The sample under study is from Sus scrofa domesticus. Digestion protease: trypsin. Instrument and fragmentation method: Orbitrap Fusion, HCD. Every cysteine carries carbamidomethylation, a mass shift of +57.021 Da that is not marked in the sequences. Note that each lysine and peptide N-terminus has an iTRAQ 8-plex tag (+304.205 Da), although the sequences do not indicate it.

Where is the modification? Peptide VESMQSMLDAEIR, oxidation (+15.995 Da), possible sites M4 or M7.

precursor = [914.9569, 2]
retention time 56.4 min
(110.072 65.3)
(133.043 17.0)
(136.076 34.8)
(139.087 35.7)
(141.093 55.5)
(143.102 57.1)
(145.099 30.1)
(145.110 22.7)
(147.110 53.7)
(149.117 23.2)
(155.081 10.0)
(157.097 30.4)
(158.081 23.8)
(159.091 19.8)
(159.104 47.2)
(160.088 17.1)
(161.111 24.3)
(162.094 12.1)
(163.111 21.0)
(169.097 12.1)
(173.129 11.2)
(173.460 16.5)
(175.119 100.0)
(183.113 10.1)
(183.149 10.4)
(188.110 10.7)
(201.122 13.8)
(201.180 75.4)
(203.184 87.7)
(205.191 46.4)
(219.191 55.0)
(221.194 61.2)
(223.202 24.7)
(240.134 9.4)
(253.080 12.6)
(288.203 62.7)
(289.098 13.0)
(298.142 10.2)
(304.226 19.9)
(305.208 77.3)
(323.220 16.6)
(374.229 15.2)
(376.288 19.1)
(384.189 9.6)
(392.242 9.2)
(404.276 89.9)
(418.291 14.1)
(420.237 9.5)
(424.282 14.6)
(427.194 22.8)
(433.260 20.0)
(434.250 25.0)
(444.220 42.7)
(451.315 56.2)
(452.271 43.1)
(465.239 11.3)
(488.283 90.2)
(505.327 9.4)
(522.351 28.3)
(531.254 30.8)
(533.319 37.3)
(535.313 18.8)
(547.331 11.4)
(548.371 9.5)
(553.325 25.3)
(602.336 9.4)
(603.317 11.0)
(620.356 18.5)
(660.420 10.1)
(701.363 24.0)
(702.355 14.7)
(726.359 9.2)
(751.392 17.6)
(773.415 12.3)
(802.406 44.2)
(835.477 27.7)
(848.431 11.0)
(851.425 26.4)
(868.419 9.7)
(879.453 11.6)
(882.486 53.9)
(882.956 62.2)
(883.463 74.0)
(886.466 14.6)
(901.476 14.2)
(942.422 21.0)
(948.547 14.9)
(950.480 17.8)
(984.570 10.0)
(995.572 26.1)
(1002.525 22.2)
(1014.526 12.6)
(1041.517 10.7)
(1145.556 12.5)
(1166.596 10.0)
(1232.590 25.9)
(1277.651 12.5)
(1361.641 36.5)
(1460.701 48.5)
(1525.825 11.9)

The peptide is VESMQSM[Oxidation]LDAEIR, with the modification on M7. M7 fits b4 at 751.392, b5 at 879.453 and y8 at 950.480; the alternative, M4, fails to.

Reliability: near certain
Labelled peaks:
175.119: y1
288.203: y2
376.288: a1
404.276: b1
488.283: y4
505.327: a2
531.254: y9-NH3 2+
533.319: b2
602.336: b3-H2O
603.317: y5
620.356: b3
751.392: b4
879.453: b5
882.956: prec-CH4SO 2+
883.463: prec-CH4SO 2+ M+1
886.466: y8-CH4SO
950.480: y8
1014.526: y9-CH4SO
1145.556: y10-CH4SO
1232.590: y11-CH4SO
1361.641: y12-CH4SO